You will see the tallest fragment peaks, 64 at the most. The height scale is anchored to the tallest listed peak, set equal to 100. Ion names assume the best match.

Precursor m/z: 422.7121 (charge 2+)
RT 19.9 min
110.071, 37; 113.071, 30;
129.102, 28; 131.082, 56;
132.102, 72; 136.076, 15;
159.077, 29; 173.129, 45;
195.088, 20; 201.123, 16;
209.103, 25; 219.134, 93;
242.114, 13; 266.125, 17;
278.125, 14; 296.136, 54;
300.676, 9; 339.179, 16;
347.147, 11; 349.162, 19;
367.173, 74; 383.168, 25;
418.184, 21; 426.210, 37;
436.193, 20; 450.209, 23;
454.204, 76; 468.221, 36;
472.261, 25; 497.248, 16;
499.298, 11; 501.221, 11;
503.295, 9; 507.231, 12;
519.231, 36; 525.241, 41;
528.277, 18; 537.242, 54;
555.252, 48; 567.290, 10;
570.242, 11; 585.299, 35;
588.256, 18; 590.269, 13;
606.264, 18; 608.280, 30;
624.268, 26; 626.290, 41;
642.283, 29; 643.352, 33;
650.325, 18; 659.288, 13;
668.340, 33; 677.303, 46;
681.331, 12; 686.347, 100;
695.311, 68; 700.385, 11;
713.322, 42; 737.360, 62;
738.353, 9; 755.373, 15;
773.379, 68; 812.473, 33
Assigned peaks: y1 +L 132.102, y2 +S 219.134, y5 +HAT 528.277, y6 +G 585.299, y7 +T 686.347, y8 +S 773.379, b2 +AS 159.077, b5 +TGH 454.204, b6 +A 525.241, b7 +T 626.290, b8 +S 713.322, y2-H2O 201.123, y6-H2O 567.290, y7-H2O 668.340, y8-H2O 755.373, b3-H2O 242.114, b5-H2O 436.193, b6-H2O 507.231, b7-H2O 608.280, b8-H2O 695.311, a2 131.082, a5 426.210, a6 497.248, internal GH 195.088, internal HA 209.103, internal GHA 266.125, internal TGH-H2O 278.125, internal TGH 296.136, internal TGHA 367.173, internal STGH 383.168, imm. H 110.071
Peptide: ASTGHATSL (firm, 99%)
Modifications: none | Molecular formula: C34H57N11O14 | Monoisotopic mass: 843.4086 Da | Precursor error: +1.2 ppm | Bond coverage: 8 of 8 | Species: Homo sapiens

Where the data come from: Sampled organism(s): Homo sapiens. Which protease was used? None; the peptides were measured undigested. Spectra were acquired on Orbitrap Ascend.